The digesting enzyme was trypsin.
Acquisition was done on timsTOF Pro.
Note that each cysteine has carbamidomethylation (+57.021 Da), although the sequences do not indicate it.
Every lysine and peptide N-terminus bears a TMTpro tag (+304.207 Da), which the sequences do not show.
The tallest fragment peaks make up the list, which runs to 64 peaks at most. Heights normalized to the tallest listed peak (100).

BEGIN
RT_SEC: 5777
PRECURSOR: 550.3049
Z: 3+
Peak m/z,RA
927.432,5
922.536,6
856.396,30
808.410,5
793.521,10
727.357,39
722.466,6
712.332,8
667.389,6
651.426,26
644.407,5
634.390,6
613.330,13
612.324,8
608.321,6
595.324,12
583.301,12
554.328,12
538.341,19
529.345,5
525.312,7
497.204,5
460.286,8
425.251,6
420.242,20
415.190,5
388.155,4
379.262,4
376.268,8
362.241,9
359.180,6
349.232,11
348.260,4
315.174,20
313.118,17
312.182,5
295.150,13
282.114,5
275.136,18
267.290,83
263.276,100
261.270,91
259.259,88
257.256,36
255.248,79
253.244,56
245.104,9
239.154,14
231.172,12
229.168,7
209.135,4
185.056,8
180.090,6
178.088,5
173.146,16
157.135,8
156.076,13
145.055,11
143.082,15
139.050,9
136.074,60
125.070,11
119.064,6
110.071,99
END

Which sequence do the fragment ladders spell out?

Given a precursor m/z of 550.3049 and a charge of 3+, the neutral mass equals 1647.893 Da.

The y series goes from the C-terminus, and its starting value is water plus a proton (19.018):
y2 312.182: +293.164 = a gap that fits H + R (order open)
y3 425.251: +113.069 = L/I
y4 538.341: +113.090 = L/I
y5 651.426: +113.085 = L/I
y6 722.466: +71.040 = A
y8 922.536: +200.070 = a gap that fits A + E (order open)
Mass difference, last y ion to MH+: 726.36 = residues not identified by this step

b ladder, read from the N-terminal end, beginning with a proton (1.007):
b1 362.241: +361.234 = G with the terminal +304.21
b3 612.324: +250.083 = a gap that fits S + Y (order open)
b4 727.357: +115.033 = D
b5 856.396: +129.039 = E
b6 927.432: +71.036 = A

These steps get as far as G{250.083}DEAALLL{293.164}, leaving the gaps open. L is written for L/I.

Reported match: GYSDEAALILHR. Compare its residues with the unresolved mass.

- YS: calculated 250.095, observed 250.083
- HR: calculated 293.160, observed 293.164
Calculated mass 1647.891 Da; observed 1647.893 Da.

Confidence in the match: 0.99
Fragment annotation:
ion	m/z
y2	312.182
y3	425.251
y4	538.341
y5	651.426
y6	722.466
y8	922.536
b1	362.241
b3	612.324
b4	727.357
b5	856.396
b6	927.432
y2-NH3	295.150
y5-NH3	634.390
Imm-H	110.071
Imm-Y	136.074